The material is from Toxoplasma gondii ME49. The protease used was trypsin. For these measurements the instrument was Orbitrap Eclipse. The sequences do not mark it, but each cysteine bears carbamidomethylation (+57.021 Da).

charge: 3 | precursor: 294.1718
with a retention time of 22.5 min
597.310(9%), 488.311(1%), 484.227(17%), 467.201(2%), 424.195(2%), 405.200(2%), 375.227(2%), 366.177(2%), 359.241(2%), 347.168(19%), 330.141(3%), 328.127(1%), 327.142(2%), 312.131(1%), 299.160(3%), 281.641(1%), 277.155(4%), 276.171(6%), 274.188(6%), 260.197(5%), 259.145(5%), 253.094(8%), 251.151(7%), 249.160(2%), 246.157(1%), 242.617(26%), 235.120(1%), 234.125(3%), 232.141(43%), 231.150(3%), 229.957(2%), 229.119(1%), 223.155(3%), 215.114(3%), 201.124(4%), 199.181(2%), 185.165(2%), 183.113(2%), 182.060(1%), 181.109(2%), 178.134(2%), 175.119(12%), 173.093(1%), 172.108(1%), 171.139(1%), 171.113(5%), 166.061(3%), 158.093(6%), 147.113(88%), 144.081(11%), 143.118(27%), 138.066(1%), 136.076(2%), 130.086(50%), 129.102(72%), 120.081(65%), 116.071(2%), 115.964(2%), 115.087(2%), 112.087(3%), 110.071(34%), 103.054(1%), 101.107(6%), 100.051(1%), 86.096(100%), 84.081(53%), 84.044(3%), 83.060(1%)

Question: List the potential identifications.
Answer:
1. LGLLHDGR 99%

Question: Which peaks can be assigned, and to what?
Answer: 175.119 y1; 232.141 y2; 347.168 y3; 484.227 y4; 242.617 y4++; 597.310 y5; 299.160 y5++; 171.113 b2; 158.093 y1-NH3; 215.114 y2-NH3; 330.141 y3-NH3; 467.201 y4-NH3; 143.118 a2; 223.155 int. LH-CO; 251.151 int. LH; 253.094 int. HD; 366.177 int. LHD; 86.096 imm L/I; 110.071 imm H; 112.087 imm R-NH3

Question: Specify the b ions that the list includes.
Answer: b2.